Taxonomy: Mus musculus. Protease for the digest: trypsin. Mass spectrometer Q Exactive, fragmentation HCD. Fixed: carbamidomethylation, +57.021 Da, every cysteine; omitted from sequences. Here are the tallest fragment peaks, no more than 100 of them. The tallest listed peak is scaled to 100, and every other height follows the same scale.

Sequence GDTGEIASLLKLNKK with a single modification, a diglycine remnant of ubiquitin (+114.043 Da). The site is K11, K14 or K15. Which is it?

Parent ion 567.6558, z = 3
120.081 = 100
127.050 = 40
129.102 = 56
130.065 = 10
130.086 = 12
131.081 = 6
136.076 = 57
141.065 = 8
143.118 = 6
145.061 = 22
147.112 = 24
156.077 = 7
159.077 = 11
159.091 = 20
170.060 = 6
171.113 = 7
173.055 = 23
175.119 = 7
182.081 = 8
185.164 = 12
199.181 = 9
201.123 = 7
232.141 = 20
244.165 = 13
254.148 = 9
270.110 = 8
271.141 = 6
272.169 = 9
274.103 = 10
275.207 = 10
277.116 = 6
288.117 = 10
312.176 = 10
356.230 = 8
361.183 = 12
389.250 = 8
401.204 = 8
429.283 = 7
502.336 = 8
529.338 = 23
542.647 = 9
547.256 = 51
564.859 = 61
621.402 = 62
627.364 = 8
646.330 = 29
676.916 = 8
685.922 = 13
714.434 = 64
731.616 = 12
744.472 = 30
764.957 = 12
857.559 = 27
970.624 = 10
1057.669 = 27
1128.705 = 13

y2 at 275.207 and y4 at 502.336: consistent with K11, not with K14. ion(s): y1 at 147.112, y2 at 275.207 and y4 at 502.336 | fits: K11 | does not fit: K15. K11 is the site: GDTGEIASLLK(gg)LNKK.

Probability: 98%
Assigned peaks:
- 147.112: y1
- 275.207: y2
- 389.250: y3
- 502.336: y4
- 744.472: y5
- 857.559: y6
- 429.283: y6^2
- 1057.669: y8
- 529.338: y8^2
- 1128.705: y9
- 564.859: y9^2
- 621.402: y10^2
- 685.922: y11^2
- 714.434: y12^2
- 764.957: y13^2
- 173.055: b2
- 274.103: b3
- 129.102: y1-18
- 130.086: y1-17
- 676.916: y11-18^2
- 145.061: a2
- 131.081: int. TG-28
- 141.065: int. TG-18
- 159.077: int. TG
- 201.123: int. SL
- 270.110: int. TGE-18
- 288.117: int. TGE
- 356.230: int. LK(gg)
- 401.204: int. TGEI